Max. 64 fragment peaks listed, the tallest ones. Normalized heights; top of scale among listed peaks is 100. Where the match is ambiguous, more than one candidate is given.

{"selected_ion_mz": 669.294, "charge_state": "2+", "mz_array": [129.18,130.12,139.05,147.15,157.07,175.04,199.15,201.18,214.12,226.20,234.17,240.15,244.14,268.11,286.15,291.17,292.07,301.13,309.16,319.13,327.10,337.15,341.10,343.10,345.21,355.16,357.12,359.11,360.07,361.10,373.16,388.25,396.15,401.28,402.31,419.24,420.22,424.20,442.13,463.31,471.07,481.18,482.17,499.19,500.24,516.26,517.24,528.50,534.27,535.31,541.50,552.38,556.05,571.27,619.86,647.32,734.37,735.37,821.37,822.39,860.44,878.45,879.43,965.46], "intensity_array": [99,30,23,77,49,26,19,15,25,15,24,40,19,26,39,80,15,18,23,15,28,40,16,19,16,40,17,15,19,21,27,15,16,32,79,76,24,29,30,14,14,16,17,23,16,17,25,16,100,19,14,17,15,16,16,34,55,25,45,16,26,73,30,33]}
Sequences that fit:
  (-17.03)-QSSSSGSSIDQGSK [firm]
PTMs: cyclisation to pyroglutamate on the N-terminus
Calculated monoisotopic mass: 1336.5743 Da
Share of listed intensity explained: 57%
Backbone bonds with an ion: 12 of 13
Protein match: Spartin (Spart, Q8R1X6)
Assignments:
534.27	y_5
129.18	y_1-H2O
291.17	y_3
147.15	y_1
419.24	y_4
878.45	y_9
734.37	y_7
821.37	y_8
355.16	b_4-H2O
286.15	b_3
647.32	y_6
965.46	y_10
879.43	y_9 iso1
442.13	b_5-H2O
373.16	b_4
268.11	b_3-H2O
860.44	y_9-H2O
517.24	b_6
735.37	y_7 iso1
420.22	y_4 iso1
234.17	y_2
499.19	b_6-H2O
535.31	y_5 iso1
199.15	b_2
516.26	y_5-H2O
822.39	y_8 iso1
345.21	a_4

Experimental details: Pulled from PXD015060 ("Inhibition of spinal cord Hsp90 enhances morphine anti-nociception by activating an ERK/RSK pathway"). Organism of origin: Mus musculus. Experimental condition: material: spinal cord lysate; extract: SDS-PAGE gel slice, in-gel trypsin digest. Note that the instrument was Orbitrap Fusion Lumos. Fragments were measured at unit resolution, so match them within 0.5 m/z.